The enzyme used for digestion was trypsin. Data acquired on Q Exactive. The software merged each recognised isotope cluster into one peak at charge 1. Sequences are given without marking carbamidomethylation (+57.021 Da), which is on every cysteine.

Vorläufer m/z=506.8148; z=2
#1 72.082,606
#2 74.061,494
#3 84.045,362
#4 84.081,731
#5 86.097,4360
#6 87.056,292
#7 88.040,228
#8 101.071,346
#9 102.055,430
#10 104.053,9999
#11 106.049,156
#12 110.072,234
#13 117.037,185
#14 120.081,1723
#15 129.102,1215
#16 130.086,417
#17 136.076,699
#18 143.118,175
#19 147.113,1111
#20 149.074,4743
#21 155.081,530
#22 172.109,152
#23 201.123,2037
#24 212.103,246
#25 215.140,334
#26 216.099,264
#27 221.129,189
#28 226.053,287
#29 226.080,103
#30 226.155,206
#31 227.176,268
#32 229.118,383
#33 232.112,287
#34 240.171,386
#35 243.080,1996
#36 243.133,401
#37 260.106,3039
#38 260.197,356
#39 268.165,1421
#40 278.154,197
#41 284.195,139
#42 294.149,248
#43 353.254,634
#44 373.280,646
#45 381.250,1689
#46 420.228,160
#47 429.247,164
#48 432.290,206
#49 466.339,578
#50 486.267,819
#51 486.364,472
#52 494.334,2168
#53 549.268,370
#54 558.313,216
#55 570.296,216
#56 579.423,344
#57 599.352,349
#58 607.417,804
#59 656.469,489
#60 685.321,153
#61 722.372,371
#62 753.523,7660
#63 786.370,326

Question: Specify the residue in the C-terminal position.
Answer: It is lysine (K).

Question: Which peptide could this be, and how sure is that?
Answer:
1) MQPGIILLK [0.99]

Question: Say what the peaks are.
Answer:
- 104.053: immonium M
- 753.523: y7
- 86.097: immonium L/I
- 260.106: b2
- 494.334: int(PGIIL)
- 243.080: b2-NH3
- 381.250: int(PGII)
- 268.165: int(PGI)
- 129.102: y1-H2O
- 147.113: y1
- 607.417: int(PGIILL)
- 84.081: immonium K-NH3
- 373.280: y3
- 155.081: int(PG)
- 656.469: y6
- 486.364: y4
- 130.086: y1-NH3
- 84.045: immonium Q-NH3
- 260.197: y2
- 101.071: immonium Q
- 232.112: a2
- 227.176: int(II)
- 284.195: int(GII)

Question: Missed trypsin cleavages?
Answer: None.